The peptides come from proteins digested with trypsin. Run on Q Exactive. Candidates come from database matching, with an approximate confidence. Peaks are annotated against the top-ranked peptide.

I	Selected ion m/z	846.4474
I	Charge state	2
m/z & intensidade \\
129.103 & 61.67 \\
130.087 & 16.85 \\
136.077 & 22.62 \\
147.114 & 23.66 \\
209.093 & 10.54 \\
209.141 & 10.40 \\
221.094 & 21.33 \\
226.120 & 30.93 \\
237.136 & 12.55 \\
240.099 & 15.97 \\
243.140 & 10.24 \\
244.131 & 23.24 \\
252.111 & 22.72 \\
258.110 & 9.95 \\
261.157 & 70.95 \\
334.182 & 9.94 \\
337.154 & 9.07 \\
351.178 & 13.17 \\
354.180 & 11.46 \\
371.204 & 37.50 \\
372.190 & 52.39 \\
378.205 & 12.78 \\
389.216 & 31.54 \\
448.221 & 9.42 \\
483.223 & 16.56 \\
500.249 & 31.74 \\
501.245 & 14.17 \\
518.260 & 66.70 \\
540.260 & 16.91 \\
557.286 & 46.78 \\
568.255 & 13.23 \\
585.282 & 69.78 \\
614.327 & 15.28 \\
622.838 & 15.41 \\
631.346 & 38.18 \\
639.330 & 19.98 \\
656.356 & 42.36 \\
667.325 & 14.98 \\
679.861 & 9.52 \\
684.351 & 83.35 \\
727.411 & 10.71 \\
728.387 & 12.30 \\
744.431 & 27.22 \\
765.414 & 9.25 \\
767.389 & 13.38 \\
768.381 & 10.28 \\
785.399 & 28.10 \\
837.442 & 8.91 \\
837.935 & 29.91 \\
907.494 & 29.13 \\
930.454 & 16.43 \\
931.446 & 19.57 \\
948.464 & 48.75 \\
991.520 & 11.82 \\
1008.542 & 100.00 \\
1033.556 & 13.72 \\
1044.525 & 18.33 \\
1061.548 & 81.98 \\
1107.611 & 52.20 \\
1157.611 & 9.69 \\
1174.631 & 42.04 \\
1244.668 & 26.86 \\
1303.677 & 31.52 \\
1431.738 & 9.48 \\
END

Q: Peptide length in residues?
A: 14 residues long.

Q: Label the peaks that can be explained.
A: 129.103 [y1-H2O]; 130.087 [y1-NH3]; 136.077 [imm. Y]; 147.114 [y1]; 209.141 [int. HV-CO]; 221.094 [b2]; 237.136 [int. HV]; 240.099 [int. EQ-H2O]; 244.131 [y2-NH3]; 252.111 [int. NH]; 258.110 [int. EQ]; 261.157 [y2]; 334.182 [b3]; 351.178 [int. NHV]; 371.204 [y3-H2O]; 372.190 [y3-NH3]; 378.205 [int. TYL]; 389.216 [y3]; 448.221 [b4]; 500.249 [y4-H2O]; 501.245 [int. HVTY]; 518.260 [y4]; 557.286 [a5]; 568.255 [b5-NH3]; 585.282 [b5]; 614.327 [y10-NH3²⁺]; 622.838 [y10²⁺]; 631.346 [y5]; 656.356 [a6]; 667.325 [b6-NH3]; 679.861 [y11²⁺]; 684.351 [b6]; 744.431 [y6]; 767.389 [b7-H2O]; 785.399 [b7]; 837.442 [precursor-H2O²⁺]; 837.935 [precursor-NH3²⁺]; 907.494 [y7]; 930.454 [b8-H2O]; 948.464 [b8]; 991.520 [y8-NH3]; 1008.542 [y8]; 1033.556 [a9]; 1044.525 [b9-NH3]; 1061.548 [b9]; 1107.611 [y9]; 1157.611 [b10-NH3]; 1174.631 [b10]; 1244.668 [y10]; 1303.677 [b11]; 1431.738 [b12]

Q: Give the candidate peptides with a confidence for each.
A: YGLNHVTYLIEQNK
Match confidence: almost certain, 99%
Other contenders: -